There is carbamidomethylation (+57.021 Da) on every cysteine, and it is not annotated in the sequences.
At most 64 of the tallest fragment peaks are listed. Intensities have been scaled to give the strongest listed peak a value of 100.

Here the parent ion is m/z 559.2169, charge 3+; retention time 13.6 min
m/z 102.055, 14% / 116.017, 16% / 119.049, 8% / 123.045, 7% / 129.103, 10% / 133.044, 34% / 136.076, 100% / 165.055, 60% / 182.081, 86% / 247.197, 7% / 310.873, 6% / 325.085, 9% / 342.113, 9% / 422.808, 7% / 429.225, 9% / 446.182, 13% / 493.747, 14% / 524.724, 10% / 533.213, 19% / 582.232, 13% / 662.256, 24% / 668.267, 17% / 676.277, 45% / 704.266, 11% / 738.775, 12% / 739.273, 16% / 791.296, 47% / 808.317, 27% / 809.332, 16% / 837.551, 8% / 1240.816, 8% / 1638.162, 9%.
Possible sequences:
* RCESEEKEDGGGCY (confidence 99%)
Elemental formula: C64H98N20O29S2; Calculated mass: 1674.6250 Da; Matched intensity: 57%; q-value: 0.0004; Source protein: Glycogen debranching enzyme (AGL, P35573); Species: Homo sapiens; Residues whose order the peaks leave open: R1-E3, K7-E8
Peaks accounted for:
  182.08 y1
  342.11 y2
  446.18 b3
  533.21 b4
  662.26 b5
  791.30 b6
  524.72 b8^2+
  582.23 b9^2+
  738.78 b13-18^2+
  739.27 b13-17^2+
  102.06 immonium E
  133.04 immonium C(cam)
  136.08 immonium Y

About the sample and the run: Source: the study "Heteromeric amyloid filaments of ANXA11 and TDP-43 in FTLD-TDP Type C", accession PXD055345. Species of origin: Homo sapiens. The sample: material: prefrontal cortex, sarkosyl-insoluble filament extract; clinical group: FTLD-TDP type C; extract: sarkosyl-insoluble, chymotrypsin digest; fraction: 5. Proteolysis: chymotrypsin. The spectra come from Q Exactive Plus, and fragmentation was by HCD.